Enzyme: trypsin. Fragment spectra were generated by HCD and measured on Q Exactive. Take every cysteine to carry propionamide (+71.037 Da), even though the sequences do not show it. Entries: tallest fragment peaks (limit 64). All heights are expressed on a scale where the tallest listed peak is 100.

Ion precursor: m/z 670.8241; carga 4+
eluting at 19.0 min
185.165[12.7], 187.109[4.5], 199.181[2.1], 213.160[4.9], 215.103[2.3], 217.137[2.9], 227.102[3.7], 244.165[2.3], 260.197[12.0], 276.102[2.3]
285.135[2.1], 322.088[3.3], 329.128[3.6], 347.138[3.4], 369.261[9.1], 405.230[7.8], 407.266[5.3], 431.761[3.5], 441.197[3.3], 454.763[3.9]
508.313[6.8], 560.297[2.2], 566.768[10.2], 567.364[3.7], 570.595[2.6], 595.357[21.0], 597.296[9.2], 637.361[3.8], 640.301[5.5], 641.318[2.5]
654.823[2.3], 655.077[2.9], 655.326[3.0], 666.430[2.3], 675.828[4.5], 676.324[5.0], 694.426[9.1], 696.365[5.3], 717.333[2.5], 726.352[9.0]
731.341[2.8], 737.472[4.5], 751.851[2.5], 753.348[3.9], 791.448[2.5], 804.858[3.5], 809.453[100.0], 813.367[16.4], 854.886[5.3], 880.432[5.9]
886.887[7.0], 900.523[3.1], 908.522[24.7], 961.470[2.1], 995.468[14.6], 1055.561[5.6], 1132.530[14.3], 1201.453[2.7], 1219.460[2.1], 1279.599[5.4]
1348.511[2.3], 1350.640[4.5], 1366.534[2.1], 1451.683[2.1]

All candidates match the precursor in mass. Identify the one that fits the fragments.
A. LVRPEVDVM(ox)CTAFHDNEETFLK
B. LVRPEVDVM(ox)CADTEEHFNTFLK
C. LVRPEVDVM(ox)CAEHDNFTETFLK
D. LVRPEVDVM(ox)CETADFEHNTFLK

Chosen: A (LVRPEVDVM(ox)CTAFHDNEETFLK).

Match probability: 0.99
Fragment annotation: 185.165 [a2], 187.109 [int VD-CO], 213.160 [b2], 215.103 [int VD], 227.102 [int PE], 260.197 [y2], 276.102 [int CT], 285.135 [int FH], 322.088 [int M(ox)C], 329.128 [int CTA-H2O], 347.138 [int CTA], 369.261 [b3], 405.230 [b7++], 407.266 [y3], 441.197 [int PEVD], 454.763 [b8++], 508.313 [y4], 566.768 [y9++], 567.364 [a5], 595.357 [b5], 637.361 [y5], 640.301 [y10++], 654.823 [p-CH4SO++++], 655.077 [p-CH4SO++++ isotope], 655.326 [p-CH4SO++++ 2nd isotope], 666.430 [a6], 675.828 [y11++], 676.324 [y11++ isotope], 694.426 [b6], 717.333 [y12-H2O++], 726.352 [y12++], 791.448 [b7-H2O], 804.858 [y13-NH3++], 809.453 [b7], 813.367 [y13++], 854.886 [y14-CH4SO++], 880.432 [y7], 886.887 [y14++], 908.522 [b8], 995.468 [y8], 1055.561 [b9], 1132.530 [y9], 1279.599 [y10], 1350.640 [y11], 1451.683 [y12]